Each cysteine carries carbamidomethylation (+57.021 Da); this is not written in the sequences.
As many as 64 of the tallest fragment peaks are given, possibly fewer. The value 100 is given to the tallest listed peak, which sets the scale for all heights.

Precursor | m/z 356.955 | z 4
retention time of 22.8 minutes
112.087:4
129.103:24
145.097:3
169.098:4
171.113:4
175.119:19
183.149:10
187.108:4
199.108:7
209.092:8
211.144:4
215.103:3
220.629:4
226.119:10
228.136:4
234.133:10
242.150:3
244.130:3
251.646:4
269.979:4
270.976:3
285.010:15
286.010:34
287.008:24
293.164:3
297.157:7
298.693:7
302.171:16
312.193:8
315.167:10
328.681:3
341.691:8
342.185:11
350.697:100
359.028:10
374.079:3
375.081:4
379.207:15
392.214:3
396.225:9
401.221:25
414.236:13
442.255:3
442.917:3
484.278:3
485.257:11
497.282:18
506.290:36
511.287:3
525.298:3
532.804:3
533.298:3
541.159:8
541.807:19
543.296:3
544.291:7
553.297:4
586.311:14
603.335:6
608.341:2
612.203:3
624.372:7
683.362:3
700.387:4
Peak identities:
175.119: y1 +R
251.646: y4^2 +GNR
603.335: y5 +T
302.171: y5^2
700.387: y6 +P
350.697: y6^2
234.133: y6^3
401.221: y7^2 +T
506.290: y9^2 +PL
541.807: y10^2 +A
215.103: b2 +VD
414.236: b4 +KA
511.287: b5 +P
624.372: b6 +L
484.278: y4-18
485.257: y4-17
586.311: y5-17
293.164: y5-18^2
683.362: y6-17
341.691: y6-18^2
342.185: y6-17^2
392.214: y7-18^2
497.282: y9-18^2
532.804: y10-18^2
533.298: y10-17^2
396.225: b4-18
199.108: b4-17^2
187.108: a2
169.098: int. AP
183.149: int. PL-28
211.144: int. PL
244.130: int. DK
312.193: int. PLT
315.167: int. DKA
112.087: immonium R-17
Possible identities:
#1 VDKAPLTPTGNRR (firm, 99%)
Formula: C60H105N21O19 | Monoisotopic mass: 1423.7896 Da | Bonds covered: 9 of 12 | Observed mass: 1423.791 Da | Order taken from the database: V1-D2, G10-R12

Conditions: Species sampled: Homo sapiens. Enzymatic digestion was performed using trypsin. The fragments were produced by HCD.